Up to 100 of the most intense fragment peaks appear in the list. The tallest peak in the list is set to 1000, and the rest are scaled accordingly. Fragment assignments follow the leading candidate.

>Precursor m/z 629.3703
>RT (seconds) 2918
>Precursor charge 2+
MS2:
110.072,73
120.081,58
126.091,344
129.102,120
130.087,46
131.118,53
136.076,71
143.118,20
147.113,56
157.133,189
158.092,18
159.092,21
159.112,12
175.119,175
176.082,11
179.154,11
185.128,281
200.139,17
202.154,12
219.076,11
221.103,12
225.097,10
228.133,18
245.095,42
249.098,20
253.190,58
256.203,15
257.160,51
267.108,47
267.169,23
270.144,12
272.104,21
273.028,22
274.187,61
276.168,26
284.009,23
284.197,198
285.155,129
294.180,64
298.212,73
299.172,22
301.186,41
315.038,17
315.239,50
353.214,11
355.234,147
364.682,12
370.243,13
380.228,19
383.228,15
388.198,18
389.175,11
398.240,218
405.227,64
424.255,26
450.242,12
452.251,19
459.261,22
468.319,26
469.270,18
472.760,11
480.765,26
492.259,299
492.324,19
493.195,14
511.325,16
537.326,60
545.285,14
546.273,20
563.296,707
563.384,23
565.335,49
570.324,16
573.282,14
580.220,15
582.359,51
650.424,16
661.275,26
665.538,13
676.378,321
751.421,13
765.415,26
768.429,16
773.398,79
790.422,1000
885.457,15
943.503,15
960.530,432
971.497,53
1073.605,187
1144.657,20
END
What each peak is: 790.42 is y7; 563.30 is y5; 960.53 is y8; 126.09 is immonium K(ac)-NH3; 676.38 is y6; 492.26 is y4; 185.13 is b2; 398.24 is int LK(ac)N; 284.20 is int LK(ac); 157.13 is a2; 1073.61 is y9; 175.12 is y1; 355.23 is int ALK(ac); 285.16 is int K(ac)N; 773.40 is y7-NH3; 298.21 is b3; 405.23 is y3; 274.19 is y2; 582.36 is b5; 257.16 is y2-NH3; 565.34 is b5-NH3; 468.32 is b4; 480.77 is y8++; 299.17 is int NIA; 1144.66 is y10; 546.27 is y5-NH3; 143.12 is immonium K(ac); 158.09 is y1-NH3; 228.13 is int NI; 388.20 is y3-NH3; 200.14 is int NI-CO; 511.33 is int LK(ac)NI; 943.50 is y8-NH3; 256.20 is int LK(ac)-CO; 545.29 is y5-H2O
ID: LALK(ac)NIASMVR
Confidence in the match: 99%
PTMs: acetylation on K4 | Calculated monoisotopic mass: 1256.7275 Da | Mass error: -1.1 ppm | Bonds covered: 10 of 10 | Source protein: Glycine N-methyltransferase (GNMT, Q14749) | Residues: 158-168 | Stretches of unproven order: none

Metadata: The sample material stems from Homo sapiens. Digestion: trypsin. Peptides were fragmented with HCD.